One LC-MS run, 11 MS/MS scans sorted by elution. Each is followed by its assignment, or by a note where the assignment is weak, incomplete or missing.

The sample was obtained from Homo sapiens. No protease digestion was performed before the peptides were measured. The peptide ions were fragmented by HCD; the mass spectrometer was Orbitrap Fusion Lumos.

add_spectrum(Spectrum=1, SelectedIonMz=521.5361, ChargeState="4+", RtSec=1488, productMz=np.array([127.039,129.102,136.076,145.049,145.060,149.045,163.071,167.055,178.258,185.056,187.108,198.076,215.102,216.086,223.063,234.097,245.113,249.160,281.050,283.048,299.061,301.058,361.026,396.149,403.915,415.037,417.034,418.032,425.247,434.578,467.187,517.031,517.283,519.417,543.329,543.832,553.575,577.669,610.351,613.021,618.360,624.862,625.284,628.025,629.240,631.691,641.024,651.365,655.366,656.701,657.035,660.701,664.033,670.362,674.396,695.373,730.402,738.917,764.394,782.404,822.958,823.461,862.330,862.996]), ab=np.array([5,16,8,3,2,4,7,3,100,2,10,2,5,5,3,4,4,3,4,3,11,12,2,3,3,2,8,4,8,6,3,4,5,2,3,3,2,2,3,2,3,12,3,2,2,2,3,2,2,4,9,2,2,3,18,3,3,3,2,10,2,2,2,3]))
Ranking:
- DDLKQKKKM(ox)AVSAKLYGSG (90%)
Monoisotopic mass: 2082.1143 Da | Measured neutral mass: 2082.115 Da
Explained peaks: y8 at 782.40, y18^3+i at 657.04, Imm-Y at 136.08, y2 at 163.07, b11^3 at 434.58, p-NH3^4 at 517.28, p-H2O^4 at 517.03, y18^3 at 656.70, b17^3 at 641.02, y7 at 695.37, y17^3 at 618.36, b13^2 at 730.40, y2-H2O at 145.06, b11^2 at 651.37, y8-H2O at 764.39

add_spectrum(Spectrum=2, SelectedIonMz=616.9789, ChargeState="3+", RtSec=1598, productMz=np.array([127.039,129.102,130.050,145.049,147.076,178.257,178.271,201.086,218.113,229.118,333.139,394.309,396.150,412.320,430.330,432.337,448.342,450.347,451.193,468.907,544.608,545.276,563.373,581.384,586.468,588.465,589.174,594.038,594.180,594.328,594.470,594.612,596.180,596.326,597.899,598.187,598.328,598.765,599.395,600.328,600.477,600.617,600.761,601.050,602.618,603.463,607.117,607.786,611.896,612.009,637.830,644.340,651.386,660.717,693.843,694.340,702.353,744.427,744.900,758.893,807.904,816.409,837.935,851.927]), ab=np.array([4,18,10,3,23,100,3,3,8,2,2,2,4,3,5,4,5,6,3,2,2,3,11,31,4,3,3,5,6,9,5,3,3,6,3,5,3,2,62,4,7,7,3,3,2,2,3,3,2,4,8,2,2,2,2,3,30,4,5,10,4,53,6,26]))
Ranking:
- KGRARQYTSPEEIDAQ (90%)
Monoisotopic mass: 1847.9126 Da | Measured neutral mass: 1847.915 Da
Explained peaks: b14^2 at 816.41, b12^2 at 702.35, b15^2 at 851.93, y1 at 147.08, y1-NH3 at 130.05, b13^2 at 758.89, b11^2 at 637.83, y2 at 218.11, y2-NH3 at 201.09, b12-NH3^2+i at 694.34, b12-NH3^2 at 693.84, y3 at 333.14

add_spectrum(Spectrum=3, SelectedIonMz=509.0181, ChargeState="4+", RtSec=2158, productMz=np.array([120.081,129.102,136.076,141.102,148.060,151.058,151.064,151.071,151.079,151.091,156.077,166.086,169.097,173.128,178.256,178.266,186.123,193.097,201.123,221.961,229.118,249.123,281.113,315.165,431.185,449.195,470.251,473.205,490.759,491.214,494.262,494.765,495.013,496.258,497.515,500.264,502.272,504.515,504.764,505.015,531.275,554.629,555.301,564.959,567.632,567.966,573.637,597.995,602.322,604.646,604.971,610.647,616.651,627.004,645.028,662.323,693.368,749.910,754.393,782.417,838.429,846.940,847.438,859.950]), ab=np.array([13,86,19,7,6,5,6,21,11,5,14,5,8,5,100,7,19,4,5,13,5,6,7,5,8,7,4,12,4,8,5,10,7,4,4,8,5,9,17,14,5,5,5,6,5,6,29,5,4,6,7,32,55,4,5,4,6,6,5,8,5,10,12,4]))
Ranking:
- GKEGYIERKAFLDRVDH (95%)
Monoisotopic mass: 2032.0490 Da | Measured neutral mass: 2032.043 Da
Explained peaks: y15^3 at 616.65, y14^3 at 573.64, b2 at 186.12, Imm-Y at 136.08, p-NH3^4 at 504.76, y1 at 156.08, p-NH3^4+i at 505.02, Imm-F at 120.08, y16^4 at 494.77, p-H2O^4 at 504.52, b2-NH3 at 169.10, y16^4+i at 495.01, y12^2 at 749.91, y11^2 at 693.37, b14^3 at 555.30, y13^3 at 554.63, b3 at 315.17, y14^2 at 859.95

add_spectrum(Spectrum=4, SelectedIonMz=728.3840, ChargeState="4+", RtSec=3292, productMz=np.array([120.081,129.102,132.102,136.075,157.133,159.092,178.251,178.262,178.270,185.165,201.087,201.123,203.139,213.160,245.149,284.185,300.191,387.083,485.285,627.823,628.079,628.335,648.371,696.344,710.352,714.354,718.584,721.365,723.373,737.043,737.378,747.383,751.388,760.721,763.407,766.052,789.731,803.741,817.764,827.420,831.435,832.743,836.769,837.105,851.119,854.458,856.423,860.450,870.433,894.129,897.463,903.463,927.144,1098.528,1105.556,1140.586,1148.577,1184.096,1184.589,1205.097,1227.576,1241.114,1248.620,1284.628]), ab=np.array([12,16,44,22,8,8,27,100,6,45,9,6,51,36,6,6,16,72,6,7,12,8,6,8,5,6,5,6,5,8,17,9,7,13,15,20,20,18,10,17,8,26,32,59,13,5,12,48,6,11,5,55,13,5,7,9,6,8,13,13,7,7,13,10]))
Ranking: unknown
Measured neutral mass: 2909.507 Da

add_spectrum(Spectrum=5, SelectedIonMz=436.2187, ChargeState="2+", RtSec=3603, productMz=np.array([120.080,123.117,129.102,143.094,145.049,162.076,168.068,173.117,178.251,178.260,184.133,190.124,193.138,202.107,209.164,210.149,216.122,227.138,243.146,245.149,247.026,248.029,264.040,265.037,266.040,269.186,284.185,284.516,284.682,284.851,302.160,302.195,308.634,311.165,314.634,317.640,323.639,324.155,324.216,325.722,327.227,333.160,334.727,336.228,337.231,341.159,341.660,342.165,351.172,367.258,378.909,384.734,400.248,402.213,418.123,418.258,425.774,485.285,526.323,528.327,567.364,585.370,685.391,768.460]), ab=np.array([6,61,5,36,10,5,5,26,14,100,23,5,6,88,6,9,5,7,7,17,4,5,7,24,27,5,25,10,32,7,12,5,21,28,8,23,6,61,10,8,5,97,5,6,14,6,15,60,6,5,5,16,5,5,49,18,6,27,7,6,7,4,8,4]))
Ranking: not identified
Measured neutral mass: 870.423 Da

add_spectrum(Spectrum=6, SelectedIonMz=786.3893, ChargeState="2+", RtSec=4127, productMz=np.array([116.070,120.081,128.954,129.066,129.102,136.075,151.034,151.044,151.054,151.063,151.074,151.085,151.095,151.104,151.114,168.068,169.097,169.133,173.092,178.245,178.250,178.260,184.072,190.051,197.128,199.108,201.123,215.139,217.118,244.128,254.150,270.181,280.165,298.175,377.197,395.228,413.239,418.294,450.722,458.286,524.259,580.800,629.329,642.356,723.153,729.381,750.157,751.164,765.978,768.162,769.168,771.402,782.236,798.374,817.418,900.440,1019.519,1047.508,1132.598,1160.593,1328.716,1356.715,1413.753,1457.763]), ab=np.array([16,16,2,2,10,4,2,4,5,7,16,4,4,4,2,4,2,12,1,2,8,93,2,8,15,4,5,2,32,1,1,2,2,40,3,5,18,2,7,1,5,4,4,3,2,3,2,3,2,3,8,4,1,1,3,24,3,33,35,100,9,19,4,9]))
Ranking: unknown
Measured neutral mass: 1570.764 Da
Several fragments fit a peptide of similar m/z: RAELATEEFLPVTP (2+), giving y1 at 116.07, y2 at 217.12, y4 at 413.24, b6 at 642.36, b7 at 771.40, b8 at 900.44, b9 at 1047.51, b10 at 1160.59, b12 at 1356.72, b13 at 1457.76

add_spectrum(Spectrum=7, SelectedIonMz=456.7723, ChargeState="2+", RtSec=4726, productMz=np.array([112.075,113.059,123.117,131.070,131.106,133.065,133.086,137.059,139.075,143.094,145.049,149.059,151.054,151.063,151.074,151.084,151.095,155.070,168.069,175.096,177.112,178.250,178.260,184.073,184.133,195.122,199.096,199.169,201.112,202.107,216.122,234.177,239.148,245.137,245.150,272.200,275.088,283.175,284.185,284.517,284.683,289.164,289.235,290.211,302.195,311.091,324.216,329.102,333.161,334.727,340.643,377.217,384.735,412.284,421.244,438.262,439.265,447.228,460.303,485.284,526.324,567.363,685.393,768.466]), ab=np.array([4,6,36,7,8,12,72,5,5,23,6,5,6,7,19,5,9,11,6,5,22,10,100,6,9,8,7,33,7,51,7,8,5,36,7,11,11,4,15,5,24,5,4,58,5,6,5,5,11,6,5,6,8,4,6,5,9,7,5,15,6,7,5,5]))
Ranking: not identified
Measured neutral mass: 911.530 Da

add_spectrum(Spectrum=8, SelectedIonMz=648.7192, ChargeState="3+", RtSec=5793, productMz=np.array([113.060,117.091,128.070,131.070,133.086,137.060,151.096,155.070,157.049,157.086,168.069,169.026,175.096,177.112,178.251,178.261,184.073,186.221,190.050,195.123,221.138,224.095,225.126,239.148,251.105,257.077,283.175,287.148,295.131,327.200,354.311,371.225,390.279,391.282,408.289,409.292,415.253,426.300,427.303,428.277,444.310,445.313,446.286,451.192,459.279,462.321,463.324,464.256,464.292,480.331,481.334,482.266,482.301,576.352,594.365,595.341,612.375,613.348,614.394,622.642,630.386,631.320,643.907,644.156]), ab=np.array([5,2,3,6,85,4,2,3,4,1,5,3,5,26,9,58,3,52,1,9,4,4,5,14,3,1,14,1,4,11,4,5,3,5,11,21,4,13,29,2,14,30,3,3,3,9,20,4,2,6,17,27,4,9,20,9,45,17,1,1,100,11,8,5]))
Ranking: no confident match
Measured neutral mass: 1943.136 Da

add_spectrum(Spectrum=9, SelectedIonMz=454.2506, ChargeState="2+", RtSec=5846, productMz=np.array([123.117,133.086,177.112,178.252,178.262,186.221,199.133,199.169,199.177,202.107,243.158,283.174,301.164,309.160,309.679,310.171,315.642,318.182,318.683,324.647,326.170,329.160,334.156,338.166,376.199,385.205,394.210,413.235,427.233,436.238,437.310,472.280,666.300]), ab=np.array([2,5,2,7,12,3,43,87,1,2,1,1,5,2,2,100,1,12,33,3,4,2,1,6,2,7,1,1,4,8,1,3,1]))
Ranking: no peptide assigned
Measured neutral mass: 906.487 Da

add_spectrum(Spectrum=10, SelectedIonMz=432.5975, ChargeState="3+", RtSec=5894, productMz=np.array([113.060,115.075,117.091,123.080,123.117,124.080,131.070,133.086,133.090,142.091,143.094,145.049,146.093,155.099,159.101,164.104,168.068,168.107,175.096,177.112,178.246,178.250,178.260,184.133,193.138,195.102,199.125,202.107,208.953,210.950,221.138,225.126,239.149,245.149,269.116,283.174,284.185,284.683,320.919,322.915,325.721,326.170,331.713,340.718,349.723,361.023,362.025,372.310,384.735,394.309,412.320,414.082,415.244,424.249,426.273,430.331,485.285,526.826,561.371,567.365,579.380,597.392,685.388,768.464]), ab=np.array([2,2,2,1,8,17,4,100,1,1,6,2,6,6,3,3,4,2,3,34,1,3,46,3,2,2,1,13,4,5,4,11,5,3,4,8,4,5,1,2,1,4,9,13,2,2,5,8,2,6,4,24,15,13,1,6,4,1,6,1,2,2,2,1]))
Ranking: no peptide assigned
Measured neutral mass: 1294.771 Da

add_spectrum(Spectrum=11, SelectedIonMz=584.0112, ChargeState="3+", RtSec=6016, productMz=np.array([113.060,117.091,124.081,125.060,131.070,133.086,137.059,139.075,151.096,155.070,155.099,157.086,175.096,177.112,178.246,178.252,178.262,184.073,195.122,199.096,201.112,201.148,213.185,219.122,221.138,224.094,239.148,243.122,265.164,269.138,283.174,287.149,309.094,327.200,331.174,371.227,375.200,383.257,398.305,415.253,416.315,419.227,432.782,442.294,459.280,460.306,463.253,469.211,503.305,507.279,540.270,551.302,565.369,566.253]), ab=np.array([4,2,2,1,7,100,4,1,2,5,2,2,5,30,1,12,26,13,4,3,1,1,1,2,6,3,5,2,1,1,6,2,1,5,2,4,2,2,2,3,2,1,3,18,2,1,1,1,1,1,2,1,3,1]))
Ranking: none found
Measured neutral mass: 1749.012 Da